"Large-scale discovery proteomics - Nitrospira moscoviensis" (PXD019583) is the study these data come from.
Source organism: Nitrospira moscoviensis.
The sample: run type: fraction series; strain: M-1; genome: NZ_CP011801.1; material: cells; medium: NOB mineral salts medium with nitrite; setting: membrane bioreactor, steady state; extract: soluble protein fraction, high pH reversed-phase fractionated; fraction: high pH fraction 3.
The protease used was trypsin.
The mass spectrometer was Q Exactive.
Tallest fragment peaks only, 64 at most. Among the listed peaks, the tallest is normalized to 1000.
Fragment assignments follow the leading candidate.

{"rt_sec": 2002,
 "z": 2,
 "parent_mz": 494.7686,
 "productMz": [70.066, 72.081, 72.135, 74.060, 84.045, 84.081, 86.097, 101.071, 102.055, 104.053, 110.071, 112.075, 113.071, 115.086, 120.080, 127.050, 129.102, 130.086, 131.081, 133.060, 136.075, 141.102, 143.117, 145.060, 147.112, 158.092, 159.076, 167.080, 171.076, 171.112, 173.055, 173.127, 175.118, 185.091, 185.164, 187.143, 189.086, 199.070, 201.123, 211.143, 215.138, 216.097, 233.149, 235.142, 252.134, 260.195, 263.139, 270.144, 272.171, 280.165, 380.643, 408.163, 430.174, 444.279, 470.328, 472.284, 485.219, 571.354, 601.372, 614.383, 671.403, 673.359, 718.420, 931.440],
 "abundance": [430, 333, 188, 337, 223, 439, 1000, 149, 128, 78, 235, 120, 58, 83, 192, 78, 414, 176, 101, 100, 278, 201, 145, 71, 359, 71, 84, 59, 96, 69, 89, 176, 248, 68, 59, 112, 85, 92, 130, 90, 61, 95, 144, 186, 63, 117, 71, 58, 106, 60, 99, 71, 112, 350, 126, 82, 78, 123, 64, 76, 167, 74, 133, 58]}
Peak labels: 70.066 [immonium P], 74.060 [immonium T], 84.045 [immonium E-H2O], 84.081 [immonium K-NH3], 86.097 [immonium L/I], 102.055 [a1], 129.102 [y1-H2O], 130.086 [y1-NH3], 147.112 [y1], 189.086 [a2], 199.070 [b2-H2O], 216.097 [internal TGG], 260.195 [y2], 444.279 [y4], 614.383 [y6], 671.403 [y7]
Match: ESTGGLPSLK [firm, 99%]
Modified residues: none
Chemical formula: C42H73N11O16
Calculated mass: 987.5237 Da
Bond coverage: 5 of 9
Protein: Formimidoyltransferase-cyclodeaminase (NITMOv2_4516, A0A0K2GIX2)
Protein's organism: Nitrospira moscoviensis
Precursor neutral mass: 987.523 Da
Stretches of unproven order: E1-T3, G5-L6, P7-S8